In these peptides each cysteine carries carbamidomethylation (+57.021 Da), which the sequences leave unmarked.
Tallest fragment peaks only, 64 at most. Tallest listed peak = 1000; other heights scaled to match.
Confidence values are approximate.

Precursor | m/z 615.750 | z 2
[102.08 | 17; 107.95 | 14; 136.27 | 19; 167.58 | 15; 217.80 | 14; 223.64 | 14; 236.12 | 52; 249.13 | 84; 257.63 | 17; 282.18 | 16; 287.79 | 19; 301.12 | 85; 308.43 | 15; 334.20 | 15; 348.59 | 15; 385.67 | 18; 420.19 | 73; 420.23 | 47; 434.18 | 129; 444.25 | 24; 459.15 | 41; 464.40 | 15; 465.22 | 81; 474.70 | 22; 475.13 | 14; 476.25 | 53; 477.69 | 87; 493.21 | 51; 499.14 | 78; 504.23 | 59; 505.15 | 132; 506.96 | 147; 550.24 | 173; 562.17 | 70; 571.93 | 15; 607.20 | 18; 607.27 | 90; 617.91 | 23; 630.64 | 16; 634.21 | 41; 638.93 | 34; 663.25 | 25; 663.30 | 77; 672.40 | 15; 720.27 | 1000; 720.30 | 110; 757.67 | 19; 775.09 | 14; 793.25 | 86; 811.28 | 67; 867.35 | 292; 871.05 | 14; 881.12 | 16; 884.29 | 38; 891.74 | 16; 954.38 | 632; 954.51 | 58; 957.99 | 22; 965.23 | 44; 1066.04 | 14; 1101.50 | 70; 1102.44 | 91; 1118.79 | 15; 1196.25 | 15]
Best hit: EFSFGY(ph)WSK - 99%
Mods: phosphorylation on Y6
Matched intensity: 58%
Cleavages seen: 5 of 8
From protein: Coiled-coil domain-containing protein 174 (CCDC174, Q6PII3)
Observed mass: 1229.485 Da
Annotated peaks:
- y3, 420.23
- y4, 663.25
- y5, 720.27
- y6, 867.35
- y6^2+, 434.18
- y7, 954.38
- y7^2+, 477.69
- b6, 811.28
- b4-18, 493.21
- b5-18, 550.24
- b6-18, 793.25
- a2, 249.13
- internal FGY(ph)W, 634.21

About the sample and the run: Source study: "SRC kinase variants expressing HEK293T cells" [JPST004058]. Species of origin: Homo sapiens. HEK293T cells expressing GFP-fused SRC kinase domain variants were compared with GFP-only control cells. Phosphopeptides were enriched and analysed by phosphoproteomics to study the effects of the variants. The digest was prepared with trypsin.